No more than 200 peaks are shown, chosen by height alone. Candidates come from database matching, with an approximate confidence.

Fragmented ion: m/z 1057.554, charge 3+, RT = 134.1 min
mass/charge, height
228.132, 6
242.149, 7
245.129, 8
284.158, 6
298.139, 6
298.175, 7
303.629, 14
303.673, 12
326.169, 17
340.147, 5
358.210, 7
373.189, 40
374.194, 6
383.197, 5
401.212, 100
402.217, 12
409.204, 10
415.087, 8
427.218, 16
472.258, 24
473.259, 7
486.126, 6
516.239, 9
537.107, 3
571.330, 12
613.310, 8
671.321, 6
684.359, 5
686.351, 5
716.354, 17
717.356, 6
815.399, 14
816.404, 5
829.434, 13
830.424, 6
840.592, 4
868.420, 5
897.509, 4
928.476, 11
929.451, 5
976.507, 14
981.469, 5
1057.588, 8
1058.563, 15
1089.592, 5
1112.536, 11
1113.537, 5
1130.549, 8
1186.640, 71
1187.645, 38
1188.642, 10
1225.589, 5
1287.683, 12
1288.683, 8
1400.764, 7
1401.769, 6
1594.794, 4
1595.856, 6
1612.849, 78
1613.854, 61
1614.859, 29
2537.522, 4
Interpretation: MIQVVDEIDSITTLPDLTPLFISIDPER
Conf.: 99%
Other possibilities: n/a
Modifications: none | Chemical formula: C142H232N32O47S | Calculated monoisotopic mass: 3169.6468 Da | Matched intensity: 82% | Bonds covered: 18 of 27 | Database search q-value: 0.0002
Fragment assignments: 228.13: int(QV), 242.15: int(IQ), 245.13: b2, 326.17: int(LPD), 358.21: int(PLF), 373.19: b3, 374.19: b3 isotope, 383.20: y3-H2O, 401.21: y3, 402.22: y3 isotope, 427.22: int(TLPD), 472.26: b4, 473.26: b4 isotope, 516.24: y4, 571.33: b5, 686.35: b6, 716.35: y6, 717.36: y6 isotope, 815.40: b7, 816.40: b7 isotope, 829.43: y7, 928.48: b8, 976.51: y8, 1089.59: y9, 1112.54: b10-H2O, 1113.54: b10-H2O isotope, 1130.55: b10, 1186.64: y10, 1187.65: y10 isotope, 1188.64: y10 2nd isotope, 1225.59: b11-H2O, 1287.68: y11, 1288.68: y11 isotope, 1400.76: y12, 1401.77: y12 isotope, 1612.85: y14, 1613.85: y14 isotope, 1614.86: y14 2nd isotope

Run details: Species in the dataset: Caenorhabditis elegans and Homo sapiens. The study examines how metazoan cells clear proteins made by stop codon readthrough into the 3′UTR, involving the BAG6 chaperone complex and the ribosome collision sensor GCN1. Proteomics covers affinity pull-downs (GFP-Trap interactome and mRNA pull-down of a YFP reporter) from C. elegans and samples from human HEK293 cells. enzyme=trypsin. Instrument used: Q Exactive HF. Fragmentation used: HCD.